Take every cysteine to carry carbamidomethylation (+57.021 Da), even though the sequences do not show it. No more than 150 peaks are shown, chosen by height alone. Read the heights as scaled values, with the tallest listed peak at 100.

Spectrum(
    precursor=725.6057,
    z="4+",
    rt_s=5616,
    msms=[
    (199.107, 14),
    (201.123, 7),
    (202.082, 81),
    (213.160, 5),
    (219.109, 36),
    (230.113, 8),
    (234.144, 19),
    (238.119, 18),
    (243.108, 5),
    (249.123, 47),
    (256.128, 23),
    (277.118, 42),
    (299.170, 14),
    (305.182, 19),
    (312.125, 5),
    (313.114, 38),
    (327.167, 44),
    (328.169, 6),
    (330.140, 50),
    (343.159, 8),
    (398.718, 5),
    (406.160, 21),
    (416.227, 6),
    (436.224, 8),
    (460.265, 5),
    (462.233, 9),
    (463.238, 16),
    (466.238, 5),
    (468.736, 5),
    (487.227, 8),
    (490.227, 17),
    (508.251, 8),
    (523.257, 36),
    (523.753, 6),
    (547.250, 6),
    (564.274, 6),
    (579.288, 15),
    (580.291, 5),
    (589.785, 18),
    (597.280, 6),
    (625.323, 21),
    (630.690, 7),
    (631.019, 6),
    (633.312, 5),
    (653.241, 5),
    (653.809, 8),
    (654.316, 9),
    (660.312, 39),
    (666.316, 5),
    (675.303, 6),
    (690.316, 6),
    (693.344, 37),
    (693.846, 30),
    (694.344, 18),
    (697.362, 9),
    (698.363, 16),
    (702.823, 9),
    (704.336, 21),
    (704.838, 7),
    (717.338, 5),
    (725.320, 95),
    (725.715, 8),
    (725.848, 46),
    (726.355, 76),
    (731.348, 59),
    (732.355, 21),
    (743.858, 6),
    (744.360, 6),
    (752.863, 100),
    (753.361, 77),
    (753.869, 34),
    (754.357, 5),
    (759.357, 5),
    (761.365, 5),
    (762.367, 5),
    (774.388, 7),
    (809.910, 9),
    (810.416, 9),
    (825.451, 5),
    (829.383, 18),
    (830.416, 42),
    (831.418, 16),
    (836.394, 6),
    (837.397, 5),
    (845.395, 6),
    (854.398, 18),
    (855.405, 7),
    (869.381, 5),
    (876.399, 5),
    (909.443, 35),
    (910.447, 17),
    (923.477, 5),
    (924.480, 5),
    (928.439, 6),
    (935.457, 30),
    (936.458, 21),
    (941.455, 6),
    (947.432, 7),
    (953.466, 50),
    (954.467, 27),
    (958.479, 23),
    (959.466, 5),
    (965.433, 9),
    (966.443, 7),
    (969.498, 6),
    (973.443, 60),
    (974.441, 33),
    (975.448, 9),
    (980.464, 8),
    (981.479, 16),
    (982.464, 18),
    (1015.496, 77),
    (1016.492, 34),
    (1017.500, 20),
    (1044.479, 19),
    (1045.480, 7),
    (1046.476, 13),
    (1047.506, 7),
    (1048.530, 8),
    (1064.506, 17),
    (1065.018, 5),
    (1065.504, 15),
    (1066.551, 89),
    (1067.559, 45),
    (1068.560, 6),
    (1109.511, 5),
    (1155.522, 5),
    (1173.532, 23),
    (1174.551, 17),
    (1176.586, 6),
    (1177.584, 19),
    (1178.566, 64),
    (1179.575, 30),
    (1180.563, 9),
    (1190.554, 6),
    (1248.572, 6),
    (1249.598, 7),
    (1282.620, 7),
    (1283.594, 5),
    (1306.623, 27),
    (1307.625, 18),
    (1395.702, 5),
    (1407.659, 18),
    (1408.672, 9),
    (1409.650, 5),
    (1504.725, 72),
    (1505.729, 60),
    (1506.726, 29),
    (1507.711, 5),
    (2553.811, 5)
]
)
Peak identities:
234.144 y2 +SK
305.182 y3 +A
436.224 y4 +M
523.257 y5 +S
660.312 y6 +H
731.348 y7 +A
830.416 y8 +V
958.479 y9 +Q
1015.496 y10 +G
508.251 y10^2
1178.566 y11 +Y
589.785 y11^2
1249.598 y12 +A
1306.623 y13 +G
653.809 y13^2
1407.659 y14 +T
704.336 y14^2
1504.725 y15 +P
752.863 y15^2
202.082 b2 +SN
330.140 b3 +Q
941.455 y9-17
743.858 y15-18^2
312.125 b3-18
313.114 b3-17
1180.563 b24-17^2
199.107 int PT
201.123 int TV
213.160 int VI
230.113 int TGA
238.119 int PTG-18
243.108 int NQ
256.128 int PTG
299.170 int QVA
327.167 int PTGA
343.159 int PSSA
490.227 int PTGAY
547.250 int PTGAYG
579.288 int PSSAVH
328.169 int PTGA+i
580.291 int PSSAVH+i
654.316 y13^2+i
704.838 y14^2+i
732.355 y7+i
744.360 y15-18^2+i
753.361 y15^2+i
753.869 y15^2+2i
831.418 y8+i
1016.492 y10+i
1017.500 y10+2i
1179.575 y11+i
1307.625 y13+i
1408.672 y14+i
1505.729 y15+i
1506.726 y15+2i
Top hit: SNQPSSAVHSSTVIPTGAYGQVAHSMASK
How sure: confident, 99%
Also possible: none
Modifications: none; Elemental formula: C122H195N37O43S; Mass error: +0.2 ppm; Matched intensity: 49%; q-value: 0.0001; Measured neutral mass: 2898.394 Da; Residues whose order the peaks leave open: S1-N2, P4-I14, S28-K29

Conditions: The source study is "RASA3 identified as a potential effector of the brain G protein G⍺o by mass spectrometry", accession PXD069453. The sample derives from Mus musculus. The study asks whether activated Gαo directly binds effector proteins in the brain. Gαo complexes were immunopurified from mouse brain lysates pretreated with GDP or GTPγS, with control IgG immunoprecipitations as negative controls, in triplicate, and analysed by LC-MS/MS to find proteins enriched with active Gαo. Proteins were digested with trypsin. MS2 spectra: HCD, acquired on Q Exactive Plus.